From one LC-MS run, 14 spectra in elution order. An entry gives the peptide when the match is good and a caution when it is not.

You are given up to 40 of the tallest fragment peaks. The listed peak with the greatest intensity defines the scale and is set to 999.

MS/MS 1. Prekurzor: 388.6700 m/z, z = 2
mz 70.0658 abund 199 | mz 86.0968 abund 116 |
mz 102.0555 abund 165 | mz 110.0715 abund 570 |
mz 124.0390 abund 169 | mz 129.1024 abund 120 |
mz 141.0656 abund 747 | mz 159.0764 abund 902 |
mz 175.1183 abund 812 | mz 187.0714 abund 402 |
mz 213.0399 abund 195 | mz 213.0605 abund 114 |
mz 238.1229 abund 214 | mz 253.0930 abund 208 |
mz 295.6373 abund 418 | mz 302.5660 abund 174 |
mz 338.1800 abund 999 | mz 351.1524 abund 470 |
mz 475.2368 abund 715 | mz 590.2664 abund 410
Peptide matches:
1. GEGDGWR, possible
Fragment matches:
imm. E	102.06
a_2	159.08
y_1	175.12
b_2	187.07
y_5^2+	295.64
y_6-H2O^2+	351.15
y_5	590.27

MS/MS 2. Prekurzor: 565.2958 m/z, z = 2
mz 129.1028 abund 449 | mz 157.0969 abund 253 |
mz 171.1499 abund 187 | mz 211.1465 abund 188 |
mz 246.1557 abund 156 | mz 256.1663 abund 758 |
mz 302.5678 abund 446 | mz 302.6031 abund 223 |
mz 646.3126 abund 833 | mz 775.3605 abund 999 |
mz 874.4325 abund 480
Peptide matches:
1. GVVVESGTPER, probable
Chemical formula: C47H80N14O18
Precursor error: -0.4 ppm
Fragment matches:
a_2	129.10
b_2	157.10
b_3	256.17
y_6	646.31
y_7	775.36
y_8	874.43

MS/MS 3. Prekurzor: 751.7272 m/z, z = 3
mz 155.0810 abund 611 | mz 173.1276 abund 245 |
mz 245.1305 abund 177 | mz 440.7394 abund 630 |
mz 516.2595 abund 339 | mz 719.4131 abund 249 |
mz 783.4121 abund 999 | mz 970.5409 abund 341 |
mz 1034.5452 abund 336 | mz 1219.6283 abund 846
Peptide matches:
1. SANEPTKPTPPVPGPPAVPM[Oxidation]PR, possible
Fragment matches:
int PG	155.08
y_8^2+	440.74
y_4	516.26
y_7	783.41
y_10-CH4SO	970.54
y_10	1034.55
b_12	1219.63

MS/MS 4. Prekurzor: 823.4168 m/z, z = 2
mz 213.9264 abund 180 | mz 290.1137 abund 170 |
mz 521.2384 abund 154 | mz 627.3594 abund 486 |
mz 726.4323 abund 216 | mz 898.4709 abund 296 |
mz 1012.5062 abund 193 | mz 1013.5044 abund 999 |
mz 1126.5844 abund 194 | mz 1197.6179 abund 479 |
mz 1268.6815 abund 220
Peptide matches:
1. GYSAAAINGDVPQVQR, probable
Chemical formula: C70H112N22O24
Precursor error: -1.8 ppm
Fragment matches:
b_3-H2O	290.11
b_6	521.24
y_5	627.36
y_6	726.43
y_8	898.47
y_9	1012.51

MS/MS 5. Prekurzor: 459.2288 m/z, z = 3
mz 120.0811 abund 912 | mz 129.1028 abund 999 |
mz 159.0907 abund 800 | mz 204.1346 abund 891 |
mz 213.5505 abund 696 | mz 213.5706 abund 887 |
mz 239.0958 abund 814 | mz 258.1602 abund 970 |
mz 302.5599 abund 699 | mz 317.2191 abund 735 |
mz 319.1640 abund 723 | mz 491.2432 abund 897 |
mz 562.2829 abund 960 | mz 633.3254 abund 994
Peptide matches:
1. ADSVDAALAATAGDK, probable
Chemical formula: C56H94N16O24
Precursor error: +1.4 ppm
From protein: Translation elongation factor Ts (tsf, A0ACD4B1G6)
Fragment matches:
y_1-H2O	129.10
y_3	319.16
y_5	491.24
y_6	562.28
y_7	633.33

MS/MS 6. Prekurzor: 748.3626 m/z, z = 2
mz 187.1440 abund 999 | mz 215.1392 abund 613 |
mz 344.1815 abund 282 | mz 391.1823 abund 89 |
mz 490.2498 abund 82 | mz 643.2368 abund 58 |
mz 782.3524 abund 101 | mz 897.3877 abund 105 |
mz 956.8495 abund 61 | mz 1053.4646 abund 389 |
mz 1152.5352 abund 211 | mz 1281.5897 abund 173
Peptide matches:
1. TLEVGVDYEVDEK, confident
Chemical formula: C65H102N14O26
Precursor error: +1.1 ppm
From protein: Protein translocase subunit SecA (secA, A0AAJ5V9M0)
Fragment matches:
a_2	187.14
b_2	215.14
b_3	344.18
y_3	391.18
y_4	490.25
y_6	782.35
y_7	897.39
y_9	1053.46
y_10	1152.54
y_11	1281.59

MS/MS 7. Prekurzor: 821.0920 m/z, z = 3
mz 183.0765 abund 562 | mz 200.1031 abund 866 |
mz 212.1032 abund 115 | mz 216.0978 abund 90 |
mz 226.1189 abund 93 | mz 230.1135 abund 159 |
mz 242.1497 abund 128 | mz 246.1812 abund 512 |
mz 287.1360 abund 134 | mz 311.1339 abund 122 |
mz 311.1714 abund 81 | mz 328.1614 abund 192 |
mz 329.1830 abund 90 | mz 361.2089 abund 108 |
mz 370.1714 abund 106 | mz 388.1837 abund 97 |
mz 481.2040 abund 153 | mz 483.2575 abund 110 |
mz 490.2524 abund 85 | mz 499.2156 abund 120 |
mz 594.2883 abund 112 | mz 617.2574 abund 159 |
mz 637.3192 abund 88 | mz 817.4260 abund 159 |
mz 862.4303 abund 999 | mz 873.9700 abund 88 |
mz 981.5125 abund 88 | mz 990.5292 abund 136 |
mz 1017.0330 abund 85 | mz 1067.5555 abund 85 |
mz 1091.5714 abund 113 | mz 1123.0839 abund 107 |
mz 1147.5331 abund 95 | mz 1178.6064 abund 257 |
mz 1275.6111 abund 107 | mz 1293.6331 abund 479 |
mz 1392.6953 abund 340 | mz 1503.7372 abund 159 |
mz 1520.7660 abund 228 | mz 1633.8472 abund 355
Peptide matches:
1. AQQTANTILQVDSTKPQFEDVK, confident
Chemical formula: C106H173N29O38
Precursor error: +1.8 ppm
Fragment matches:
b_2-NH3	183.08
b_2	200.10
int QT-H2O	212.10
int NT	216.10
int PQ	226.12
int QT	230.11
int LQ	242.15
y_2	246.18
int TAN	287.14
b_3-NH3	311.13
int NTI-H2O	311.17
b_3	328.16
int NTI	329.18
y_3	361.21
int TANT	388.18
y_4	490.25
int PQFED	617.26
y_5	637.32
y_14^2+	817.43
y_7	862.43
y_15^2+	873.97
y_17^2+	981.51
y_8	990.53
y_18^2+	1017.03
y_19^2+	1067.56
y_9	1091.57
y_10	1178.61
y_11-H2O	1275.61
y_11	1293.63
y_12	1392.70
y_13-NH3	1503.74
y_13	1520.77
y_14	1633.85

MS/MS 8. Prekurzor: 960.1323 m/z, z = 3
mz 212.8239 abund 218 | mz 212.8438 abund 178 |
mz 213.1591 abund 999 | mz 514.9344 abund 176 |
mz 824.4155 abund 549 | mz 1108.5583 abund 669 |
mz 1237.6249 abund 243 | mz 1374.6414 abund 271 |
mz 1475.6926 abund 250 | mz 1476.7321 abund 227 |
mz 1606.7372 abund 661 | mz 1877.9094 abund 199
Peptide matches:
1. LVETGADSEVATVMTHEGGAVSTSLSSSR, probable
Chemical formula: C117H196N34O48S
Precursor error: +3.1 ppm
Fragment matches:
b_2	213.16
y_8	824.42
y_12	1108.56
y_13	1237.62
y_14	1374.64
y_15	1475.69
y_16	1606.74
y_19	1877.91

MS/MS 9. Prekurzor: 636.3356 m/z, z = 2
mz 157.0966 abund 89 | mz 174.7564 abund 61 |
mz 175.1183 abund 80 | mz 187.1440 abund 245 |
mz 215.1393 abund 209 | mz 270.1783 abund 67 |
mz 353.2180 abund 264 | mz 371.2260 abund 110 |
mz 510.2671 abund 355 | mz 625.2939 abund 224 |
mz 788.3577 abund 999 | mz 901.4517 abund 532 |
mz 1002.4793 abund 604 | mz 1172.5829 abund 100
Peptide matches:
1. VGLTIYDTFSR, confident
Chemical formula: C58H90N14O18
Precursor error: +0.7 ppm
Fragment matches:
b_2	157.10
y_1	175.12
int LT-CO	187.14
int LT	215.14
b_3	270.18
b_4-H2O	353.22
b_4	371.23
y_4	510.27
y_5	625.29
y_6	788.36
y_7	901.45
y_8	1002.48
y_10	1172.58

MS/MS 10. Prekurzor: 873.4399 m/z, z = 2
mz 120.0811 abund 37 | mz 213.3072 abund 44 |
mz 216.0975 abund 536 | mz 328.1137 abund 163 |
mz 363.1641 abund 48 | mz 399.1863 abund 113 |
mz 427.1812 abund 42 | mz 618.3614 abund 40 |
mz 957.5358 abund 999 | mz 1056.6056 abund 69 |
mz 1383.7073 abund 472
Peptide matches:
1. TNFPDDVPIESGLVSR, probable
Chemical formula: C76H120N20O27
Precursor error: +1.2 ppm
From protein: Protein translocase subunit SecA (secA, A0AAJ5V9M0)
Fragment matches:
imm. F	120.08
b_2	216.10
int PDD	328.11
b_3	363.16
int PDDV	427.18
y_6	618.36
y_9	957.54
y_10	1056.61
y_13	1383.71

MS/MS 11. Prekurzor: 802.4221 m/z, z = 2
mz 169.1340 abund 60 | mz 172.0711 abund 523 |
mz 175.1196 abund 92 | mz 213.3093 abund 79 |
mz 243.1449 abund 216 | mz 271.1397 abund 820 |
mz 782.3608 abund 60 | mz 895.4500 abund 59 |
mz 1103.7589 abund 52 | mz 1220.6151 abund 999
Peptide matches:
1. GNVIPVEITVYEDR, probable
Chemical formula: C71H114N18O24
Precursor error: +2.7 ppm
Fragment matches:
b_2	172.07
y_1	175.12
a_3	243.14
b_3	271.14
y_6	782.36
y_7	895.45
y_10	1220.62

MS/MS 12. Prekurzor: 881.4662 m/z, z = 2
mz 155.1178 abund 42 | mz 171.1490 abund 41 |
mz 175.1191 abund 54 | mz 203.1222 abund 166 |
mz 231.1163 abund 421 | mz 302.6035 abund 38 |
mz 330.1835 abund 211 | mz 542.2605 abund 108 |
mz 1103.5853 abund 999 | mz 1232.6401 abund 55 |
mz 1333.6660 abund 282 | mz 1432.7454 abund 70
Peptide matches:
1. VMVVTEPGLFSVAAADR, probable
Chemical formula: C78H128N20O24S
Precursor error: +2.7 ppm
Fragment matches:
y_1	175.12
a_2	203.12
b_2	231.12
b_3	330.18
y_11	1103.59
y_13	1333.67
y_14	1432.75

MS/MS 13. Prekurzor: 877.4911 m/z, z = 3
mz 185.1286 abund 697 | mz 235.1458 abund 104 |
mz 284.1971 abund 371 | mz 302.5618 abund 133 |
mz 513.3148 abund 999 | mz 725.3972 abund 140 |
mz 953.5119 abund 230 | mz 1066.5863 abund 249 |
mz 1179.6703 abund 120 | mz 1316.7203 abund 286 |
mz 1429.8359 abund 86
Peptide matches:
1. AIVYTEIGSPAVLHLIEVPDPVAAR, probable
Chemical formula: C121H196N30O35
Precursor error: +1.3 ppm
Fragment matches:
b_2	185.13
b_3	284.20
y_5	513.31
y_7	725.40
y_9	953.51
y_10	1066.59
y_11	1179.67
y_12	1316.72
y_13	1429.84

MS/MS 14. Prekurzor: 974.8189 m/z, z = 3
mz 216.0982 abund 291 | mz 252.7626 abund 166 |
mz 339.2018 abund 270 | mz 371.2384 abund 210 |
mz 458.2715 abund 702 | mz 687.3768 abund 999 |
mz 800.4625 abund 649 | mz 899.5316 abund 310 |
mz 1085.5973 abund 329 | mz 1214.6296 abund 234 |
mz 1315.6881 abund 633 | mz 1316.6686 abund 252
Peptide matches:
1. TNYDEIDFSPIQALTEGEVITQSPVR, probable
Chemical formula: C128H200N32O46
Precursor error: +1.9 ppm
Fragment matches:
b_2	216.10
int PIQ	339.20
y_3	371.24
y_4	458.27
y_6	687.38
y_7	800.46
y_8	899.53
y_10	1085.60
y_11	1214.63
y_12	1315.69

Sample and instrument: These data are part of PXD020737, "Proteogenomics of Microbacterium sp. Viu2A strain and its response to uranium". The sample derives from Microbacterium sp. Proteins separated briefly by SDS-PAGE, excised as polyacrylamide bands, trypsin-digested; peptides analysed by nanoLC-MS/MS on a Q Exactive HF with a 180-min gradient. Protein digestion was performed with trypsin. Source instrument: Q Exactive HF.